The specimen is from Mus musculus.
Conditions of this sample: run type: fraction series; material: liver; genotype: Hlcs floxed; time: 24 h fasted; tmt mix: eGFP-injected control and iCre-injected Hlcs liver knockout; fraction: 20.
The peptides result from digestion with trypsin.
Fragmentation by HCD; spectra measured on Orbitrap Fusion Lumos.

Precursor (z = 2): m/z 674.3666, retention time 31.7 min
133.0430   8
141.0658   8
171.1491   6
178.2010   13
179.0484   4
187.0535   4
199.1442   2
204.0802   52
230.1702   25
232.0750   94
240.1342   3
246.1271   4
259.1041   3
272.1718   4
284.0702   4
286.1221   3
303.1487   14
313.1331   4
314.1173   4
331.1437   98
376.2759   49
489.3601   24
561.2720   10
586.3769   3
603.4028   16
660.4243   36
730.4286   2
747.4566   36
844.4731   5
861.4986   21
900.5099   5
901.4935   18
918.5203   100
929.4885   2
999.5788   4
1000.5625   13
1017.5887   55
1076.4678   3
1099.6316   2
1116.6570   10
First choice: C(cam)AVVGNSGNLK(tmt), probability 0.99
Mods: carbamidomethylation on C1 and a TMT 6/10/11-plex tag on K11; Formula: C53[13C]4H99N16[15N]O18S; Theoretical neutral mass: 1346.7179 Da; Precursor error: +0.5 ppm; Order taken from the database: C1-A2
Labelled peaks:
376.2759 y1
489.3601 y2
603.4028 y3
660.4243 y4
747.4566 y5
861.4986 y6
918.5203 y7
1017.5887 y8
1116.6570 y9
232.0750 b2
331.1437 b3
586.3769 y3-NH3
730.4286 y5-NH3
844.4731 y6-NH3
900.5099 y7-H2O
901.4935 y7-NH3
999.5788 y8-H2O
1000.5625 y8-NH3
1099.6316 y9-NH3
313.1331 b3-H2O
133.0430 a1
204.0802 a2
303.1487 a3
171.1491 int VV-CO
199.1442 int VV
259.1041 int GNS
230.1702 whole tag